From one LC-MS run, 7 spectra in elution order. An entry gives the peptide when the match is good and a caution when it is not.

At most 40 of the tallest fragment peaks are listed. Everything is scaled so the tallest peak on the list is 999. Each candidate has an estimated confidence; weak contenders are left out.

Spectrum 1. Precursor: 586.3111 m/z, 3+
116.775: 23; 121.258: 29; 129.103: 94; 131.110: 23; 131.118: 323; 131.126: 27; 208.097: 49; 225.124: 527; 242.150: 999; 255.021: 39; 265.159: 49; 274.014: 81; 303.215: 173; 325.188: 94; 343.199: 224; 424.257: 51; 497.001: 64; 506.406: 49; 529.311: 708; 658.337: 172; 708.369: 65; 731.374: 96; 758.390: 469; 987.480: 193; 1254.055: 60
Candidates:
1. IQTVAAKQGESDPERK | 0.90
Monoisotopic mass: 1755.9115 Da
Residues the ladder does not order: I1-Q2, A5-E10, S11-D12, P13-E14, R15-K16
Fragment annotation:
m/z 129.103: y1-H2O
m/z 225.124: b2-NH3
m/z 242.150: b2
m/z 265.159: y4++
m/z 303.215: y2
m/z 325.188: b3-H2O
m/z 343.199: b3
m/z 424.257: b4-H2O
m/z 529.311: y4
m/z 658.337: y12++
m/z 731.374: y6
m/z 758.390: y14++

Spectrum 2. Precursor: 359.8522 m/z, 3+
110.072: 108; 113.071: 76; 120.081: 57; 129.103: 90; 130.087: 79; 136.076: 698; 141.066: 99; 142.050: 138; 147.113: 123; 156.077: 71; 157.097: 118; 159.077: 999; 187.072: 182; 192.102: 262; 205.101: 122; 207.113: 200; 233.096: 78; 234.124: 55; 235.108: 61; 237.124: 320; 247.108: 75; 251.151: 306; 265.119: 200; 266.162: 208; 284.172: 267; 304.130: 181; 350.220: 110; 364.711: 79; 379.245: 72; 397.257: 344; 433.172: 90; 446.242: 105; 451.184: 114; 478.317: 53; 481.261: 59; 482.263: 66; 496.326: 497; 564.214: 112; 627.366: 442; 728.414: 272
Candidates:
1. N[+0.9840]AYTMVLHK | 0.99
Monoisotopic mass: 1076.5325 Da
Residues the ladder does not order: N1-A2
Fragment annotation:
m/z 110.072: imm H
m/z 129.103: y1-H2O
m/z 130.087: y1-NH3
m/z 136.076: imm Y
m/z 147.113: y1
m/z 159.077: a2
m/z 187.072: b2
m/z 205.101: internal-TM-CO
m/z 207.113: internal-AY-CO
m/z 233.096: internal-TM
m/z 235.108: internal-AY
m/z 237.124: internal-YT-CO
m/z 247.108: internal-YT-H2O
m/z 251.151: internal-LH
m/z 265.119: internal-YT
m/z 266.162: y2-H2O
m/z 284.172: y2
m/z 350.220: internal-VLH
m/z 364.711: y6++
m/z 379.245: y3-H2O
m/z 397.257: y3
m/z 433.172: b4-H2O
m/z 446.242: y7++
m/z 451.184: b4
m/z 478.317: y4-H2O
m/z 481.261: internal-MVLH
m/z 496.326: y4
m/z 564.214: b5-H2O
m/z 627.366: y5
m/z 728.414: y6

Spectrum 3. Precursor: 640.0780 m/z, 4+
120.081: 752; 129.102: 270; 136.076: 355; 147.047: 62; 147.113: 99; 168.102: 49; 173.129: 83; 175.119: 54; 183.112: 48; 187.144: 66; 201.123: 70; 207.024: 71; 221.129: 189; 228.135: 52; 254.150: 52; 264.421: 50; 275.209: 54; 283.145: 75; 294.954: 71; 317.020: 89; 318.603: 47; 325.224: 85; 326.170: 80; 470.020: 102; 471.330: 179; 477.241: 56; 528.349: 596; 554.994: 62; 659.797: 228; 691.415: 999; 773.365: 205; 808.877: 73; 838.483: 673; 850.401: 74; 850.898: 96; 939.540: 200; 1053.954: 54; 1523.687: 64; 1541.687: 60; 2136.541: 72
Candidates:
1. Q[+0.9840]LTLQHHMGSADLNATFYGPVKK | 0.35
2. QLTLQ[+0.9840]HHMGSADLNATFYGPVKK | 0.30
3. QLTLQHHMGSADLN[+0.9840]ATFYGPVKK | 0.25
Positional isomers that this scan does not fully resolve.
Fragment annotation (first sequence):
m/z 120.081: imm F
m/z 129.102: y1-H2O
m/z 136.076: imm Y
m/z 147.113: y1
m/z 228.135: internal-LN
m/z 254.150: internal-GPV
m/z 275.209: y2
m/z 325.224: internal-PVK
m/z 326.170: b3-H2O
m/z 471.330: y4
m/z 528.349: y5
m/z 691.415: y6
m/z 838.483: y7

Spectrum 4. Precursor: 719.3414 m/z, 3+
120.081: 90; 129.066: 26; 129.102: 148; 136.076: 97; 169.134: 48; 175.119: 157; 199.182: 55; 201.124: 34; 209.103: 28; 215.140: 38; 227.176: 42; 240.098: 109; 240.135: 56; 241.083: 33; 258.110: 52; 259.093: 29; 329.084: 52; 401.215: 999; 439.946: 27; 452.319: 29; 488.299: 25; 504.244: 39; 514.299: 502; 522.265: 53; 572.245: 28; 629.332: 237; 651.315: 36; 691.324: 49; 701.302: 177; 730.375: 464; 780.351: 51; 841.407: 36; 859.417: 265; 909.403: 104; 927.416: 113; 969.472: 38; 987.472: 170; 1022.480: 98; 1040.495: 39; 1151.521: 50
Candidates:
1. EKYTFEEIQ[+0.9840]QETDIPER | 0.95
Monoisotopic mass: 2154.9957 Da
Residues the ladder does not order: E1-E7, P15-E16
Fragment annotation:
m/z 120.081: imm F
m/z 136.076: imm Y
m/z 175.119: y1
m/z 240.135: b2-H2O
m/z 241.083: internal-EE-H2O
m/z 258.110: internal-Q[+0.9840]Q
m/z 259.093: internal-EE
m/z 401.215: y3
m/z 504.244: b4-H2O
m/z 514.299: y4
m/z 629.332: y5
m/z 651.315: b5-H2O
m/z 730.375: y6
m/z 780.351: b6-H2O
m/z 841.407: y7-H2O
m/z 859.417: y7
m/z 909.403: b7-H2O
m/z 927.416: b7
m/z 969.472: y8-H2O
m/z 987.472: y8
m/z 1022.480: b8-H2O
m/z 1040.495: b8
m/z 1151.521: b9-H2O

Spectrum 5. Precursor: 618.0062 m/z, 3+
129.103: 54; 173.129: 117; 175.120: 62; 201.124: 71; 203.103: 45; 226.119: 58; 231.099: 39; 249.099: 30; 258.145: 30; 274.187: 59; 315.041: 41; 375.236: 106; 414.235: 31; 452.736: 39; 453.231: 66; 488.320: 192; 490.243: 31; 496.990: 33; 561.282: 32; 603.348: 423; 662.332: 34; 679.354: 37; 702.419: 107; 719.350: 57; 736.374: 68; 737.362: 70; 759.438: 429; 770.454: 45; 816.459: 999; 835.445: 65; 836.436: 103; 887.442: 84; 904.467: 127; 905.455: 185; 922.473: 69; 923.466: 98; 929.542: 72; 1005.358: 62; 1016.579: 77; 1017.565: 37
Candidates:
1. QHLQATGVSLGGVDLTVR via the M+1 peak | 0.90
Monoisotopic mass: 1850.0010 Da
Residues the ladder does not order: Q1-T6
Fragment annotation:
m/z 173.129: internal-SL-CO
m/z 175.120: y1
m/z 201.124: internal-SL
m/z 249.099: b2-NH3
m/z 258.145: internal-TGV
m/z 274.187: y2
m/z 375.236: y3
m/z 414.235: internal-LQAT
m/z 452.736: b9-H2O++
m/z 453.231: b9-NH3++
m/z 488.320: y4
m/z 490.243: b4-NH3
m/z 561.282: b5-NH3
m/z 603.348: y5
m/z 662.332: b6-NH3
m/z 679.354: b6
m/z 702.419: y6
m/z 719.350: b7-NH3
m/z 736.374: b7
m/z 759.438: y7
m/z 816.459: y8
m/z 835.445: b8
m/z 904.467: b9-H2O
m/z 905.455: b9-NH3
m/z 922.473: b9
m/z 929.542: y9
m/z 1016.579: y10

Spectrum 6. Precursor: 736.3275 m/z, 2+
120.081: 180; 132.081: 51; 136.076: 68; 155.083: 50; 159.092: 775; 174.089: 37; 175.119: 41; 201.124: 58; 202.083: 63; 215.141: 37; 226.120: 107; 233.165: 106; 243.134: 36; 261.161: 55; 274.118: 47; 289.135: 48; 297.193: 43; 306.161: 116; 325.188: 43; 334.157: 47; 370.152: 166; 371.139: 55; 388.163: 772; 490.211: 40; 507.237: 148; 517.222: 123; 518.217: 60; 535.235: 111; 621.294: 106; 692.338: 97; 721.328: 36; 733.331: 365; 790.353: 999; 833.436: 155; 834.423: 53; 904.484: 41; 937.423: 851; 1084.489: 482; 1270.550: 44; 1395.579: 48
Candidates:
1. NSWFFGPEMNSR | 0.99
Monoisotopic mass: 1470.6350 Da
Residues the ladder does not order: N1-S2, P7-E8, M9-S11
Fragment annotation:
m/z 120.081: imm F
m/z 155.083: internal-GP
m/z 159.092: imm W
m/z 174.089: a2
m/z 175.119: y1
m/z 202.083: b2
m/z 274.118: internal-SW
m/z 306.161: internal-WF-CO
m/z 334.157: internal-WF
m/z 370.152: b3-H2O
m/z 371.139: b3-NH3
m/z 388.163: b3
m/z 490.211: y4-NH3
m/z 507.237: y4
m/z 517.222: b4-H2O
m/z 535.235: b4
m/z 733.331: y6
m/z 790.353: y7
m/z 937.423: y8
m/z 1084.489: y9

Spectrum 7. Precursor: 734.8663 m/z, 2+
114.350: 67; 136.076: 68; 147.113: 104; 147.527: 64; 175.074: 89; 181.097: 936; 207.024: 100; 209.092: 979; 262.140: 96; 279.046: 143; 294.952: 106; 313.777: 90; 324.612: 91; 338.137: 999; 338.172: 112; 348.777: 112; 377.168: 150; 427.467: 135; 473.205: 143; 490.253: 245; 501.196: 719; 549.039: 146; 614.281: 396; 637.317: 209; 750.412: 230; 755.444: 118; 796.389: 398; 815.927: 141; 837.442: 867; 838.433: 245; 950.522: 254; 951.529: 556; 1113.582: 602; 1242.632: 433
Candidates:
1. [+42.0106]-SPEYLSLFIDDK | 0.99
Monoisotopic mass: 1467.7133 Da
Residues the ladder does not order: S1-P2
Fragment annotation:
m/z 136.076: imm Y
m/z 147.113: y1
m/z 209.092: b2-H2O
m/z 262.140: y2
m/z 338.137: b3-H2O
m/z 377.168: y3
m/z 490.253: y4
m/z 501.196: b4-H2O
m/z 614.281: b5-H2O
m/z 637.317: y5
m/z 750.412: y6
m/z 837.442: y7
m/z 950.522: y8
m/z 1113.582: y9
m/z 1242.632: y10

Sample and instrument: Species: Homo sapiens. The enzyme used for digestion was trypsin. Ions fragmented via HCD.